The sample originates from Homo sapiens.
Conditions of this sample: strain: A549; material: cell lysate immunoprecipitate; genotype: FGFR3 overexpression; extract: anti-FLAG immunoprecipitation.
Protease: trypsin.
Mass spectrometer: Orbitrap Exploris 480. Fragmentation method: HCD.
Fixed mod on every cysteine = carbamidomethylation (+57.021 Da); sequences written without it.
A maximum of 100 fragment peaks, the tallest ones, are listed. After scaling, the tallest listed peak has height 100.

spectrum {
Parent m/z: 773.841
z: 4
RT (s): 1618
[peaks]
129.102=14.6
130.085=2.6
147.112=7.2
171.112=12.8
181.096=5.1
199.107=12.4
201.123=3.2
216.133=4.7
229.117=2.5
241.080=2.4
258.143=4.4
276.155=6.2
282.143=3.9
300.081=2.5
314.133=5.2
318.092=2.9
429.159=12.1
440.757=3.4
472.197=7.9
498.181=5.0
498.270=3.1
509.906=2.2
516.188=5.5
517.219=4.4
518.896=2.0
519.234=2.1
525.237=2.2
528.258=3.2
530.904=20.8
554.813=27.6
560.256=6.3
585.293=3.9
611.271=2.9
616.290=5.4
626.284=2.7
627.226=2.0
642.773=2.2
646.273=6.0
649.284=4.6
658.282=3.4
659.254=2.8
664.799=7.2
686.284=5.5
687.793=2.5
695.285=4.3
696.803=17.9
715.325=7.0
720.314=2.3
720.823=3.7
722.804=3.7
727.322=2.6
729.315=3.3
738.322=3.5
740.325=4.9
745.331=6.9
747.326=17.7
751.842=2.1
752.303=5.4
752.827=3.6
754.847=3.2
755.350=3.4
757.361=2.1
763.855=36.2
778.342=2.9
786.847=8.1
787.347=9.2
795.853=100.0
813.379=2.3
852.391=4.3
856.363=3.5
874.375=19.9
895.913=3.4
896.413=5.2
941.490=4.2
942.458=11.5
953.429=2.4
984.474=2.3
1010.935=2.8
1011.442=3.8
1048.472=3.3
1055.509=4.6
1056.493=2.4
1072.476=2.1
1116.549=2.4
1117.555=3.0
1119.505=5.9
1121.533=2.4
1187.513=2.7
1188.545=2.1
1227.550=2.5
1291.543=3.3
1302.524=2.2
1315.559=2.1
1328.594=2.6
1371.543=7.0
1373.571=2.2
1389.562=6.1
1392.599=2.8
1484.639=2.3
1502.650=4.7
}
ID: SKEGDVEEPTDDSLPTTGDAGGREPM(ox)EEK
Confidence: near certain, 99%
Formula: C124H198N34O56S; Explained intensity: 72%; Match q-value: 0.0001; Protein match: General transcription factor 3C polypeptide 4 (GTF3C4, Q9UKN8); Organism: Homo sapiens
Peak identities: 129.10 -> y1-H2O, 130.09 -> y1-NH3, 147.11 -> y1, 199.11 -> b2-NH3, 201.12 -> SL internal, 216.13 -> b2, 229.12 -> VE internal, 258.14 -> y2-H2O, 276.16 -> y2, 300.08 -> DDS-H2O internal, 314.13 -> PTD internal, 318.09 -> DDS internal, 429.16 -> PTDD internal, 516.19 -> PTDDS internal, 517.22 -> b5, 528.26 -> y10-CH4SO²⁺, 530.90 -> y15³⁺, 560.26 -> y10²⁺, 616.29 -> b6, 646.27 -> y12²⁺, 649.28 -> y5, 686.28 -> b13-H2O²⁺, 687.79 -> y13-H2O²⁺, 695.29 -> b13²⁺, 696.80 -> y13²⁺, 715.33 -> y14-CH4SO²⁺, 727.32 -> b7-H2O, 738.32 -> y14-H2O²⁺, 740.33 -> y21³⁺, 745.33 -> b7, 747.33 -> y14²⁺, 763.86 -> y15-CH4SO²⁺, 786.85 -> y15-H2O²⁺, 787.35 -> y15-NH3²⁺, 795.85 -> y15²⁺, 852.39 -> y16²⁺, 856.36 -> b8-H2O, 874.38 -> b8, 895.91 -> y17²⁺, 896.41 -> y17²⁺ isotope, 953.43 -> y18²⁺, 984.47 -> y9-CH4SO, 1010.94 -> y19²⁺, 1011.44 -> y19²⁺ isotope, 1048.47 -> y9, 1055.51 -> y10-CH4SO, 1072.48 -> b10, 1119.51 -> y10, 1187.51 -> b11, 1227.55 -> y12-CH4SO, 1291.54 -> y12, 1302.52 -> b12, 1328.59 -> y13-CH4SO, 1371.54 -> b13-H2O, 1389.56 -> b13, 1392.60 -> y13, 1484.64 -> b14-H2O, 1502.65 -> b14